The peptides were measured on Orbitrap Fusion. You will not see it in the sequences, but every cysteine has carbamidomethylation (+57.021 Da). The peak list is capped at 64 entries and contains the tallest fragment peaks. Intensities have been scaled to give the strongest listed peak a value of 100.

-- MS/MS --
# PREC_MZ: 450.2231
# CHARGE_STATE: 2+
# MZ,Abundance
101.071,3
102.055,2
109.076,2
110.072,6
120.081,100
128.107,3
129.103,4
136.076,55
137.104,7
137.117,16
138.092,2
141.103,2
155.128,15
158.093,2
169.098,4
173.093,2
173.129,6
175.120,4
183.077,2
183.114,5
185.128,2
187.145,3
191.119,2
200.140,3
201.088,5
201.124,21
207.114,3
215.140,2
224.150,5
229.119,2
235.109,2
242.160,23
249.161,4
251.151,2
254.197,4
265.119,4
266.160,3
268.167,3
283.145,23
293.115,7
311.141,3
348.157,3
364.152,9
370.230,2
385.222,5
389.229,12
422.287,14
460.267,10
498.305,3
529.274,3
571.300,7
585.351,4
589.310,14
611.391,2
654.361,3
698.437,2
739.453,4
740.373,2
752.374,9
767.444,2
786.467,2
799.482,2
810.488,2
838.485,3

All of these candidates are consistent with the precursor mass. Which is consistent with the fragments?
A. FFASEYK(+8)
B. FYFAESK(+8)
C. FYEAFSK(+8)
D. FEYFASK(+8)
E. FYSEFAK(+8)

Candidate C. Matched b and y fragment ions: 2 for A, 5 for B, 7 for C, 4 for D and 4 for E.

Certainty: near certain, 99%
Peak annotations:
- 102.055: E immonium
- 120.081: F immonium
- 136.076: Y immonium
- 137.117: y_1-H2O
- 155.128: y_1
- 173.093: internal EA-CO
- 183.077: internal EA-H2O
- 201.088: internal EA
- 207.114: internal FS-CO
- 224.150: y_2-H2O
- 235.109: internal FS
- 242.160: y_2
- 265.119: internal YE-CO
- 283.145: a_2
- 293.115: internal YE
- 311.141: b_2
- 348.157: internal EAF
- 364.152: internal YEA
- 389.229: y_3
- 460.267: y_4
- 571.300: y_5-H2O
- 589.310: y_5
- 752.374: y_6